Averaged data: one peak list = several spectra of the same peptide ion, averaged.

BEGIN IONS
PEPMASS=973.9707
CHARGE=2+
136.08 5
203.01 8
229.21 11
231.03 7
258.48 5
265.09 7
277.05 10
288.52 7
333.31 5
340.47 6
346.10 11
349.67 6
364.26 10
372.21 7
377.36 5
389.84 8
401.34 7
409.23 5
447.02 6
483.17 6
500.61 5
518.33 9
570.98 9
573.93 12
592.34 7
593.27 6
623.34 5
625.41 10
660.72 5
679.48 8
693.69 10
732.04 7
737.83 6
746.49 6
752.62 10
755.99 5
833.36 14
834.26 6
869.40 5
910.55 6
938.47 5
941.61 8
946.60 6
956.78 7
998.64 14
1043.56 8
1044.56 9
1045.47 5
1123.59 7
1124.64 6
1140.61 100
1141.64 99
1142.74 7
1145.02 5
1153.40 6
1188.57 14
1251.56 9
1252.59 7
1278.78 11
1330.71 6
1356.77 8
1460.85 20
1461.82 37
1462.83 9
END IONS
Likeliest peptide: EFIDSSQPPLSEVNQEK, probability 0.99
Modified residues: none; Monoisotopic mass: 1945.9269 Da; Share of listed intensity explained: 32%; Cleavages seen: 10 of 16; Source protein: Uncharacterized sulfatase YdeN (ydeN, P77318); Protein positions: 532-548
Explained peaks:
1140.61  y10
833.36  y7
277.05  b2
1251.56  y11-NH3
518.33  y4
570.98  y10(2+)
679.48  b6
1043.56  y9
1123.59  y10-NH3
592.34  b5
1252.59  y11-NH3+i
372.21  b3-H2O
746.49  y6
946.60  y8
1124.64  y10-NH3+i
834.26  y7+i
1330.71  b12

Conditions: Biological source: Escherichia coli. Fragmented by HCD. Fragments were measured at unit resolution, so match them within 0.5 m/z.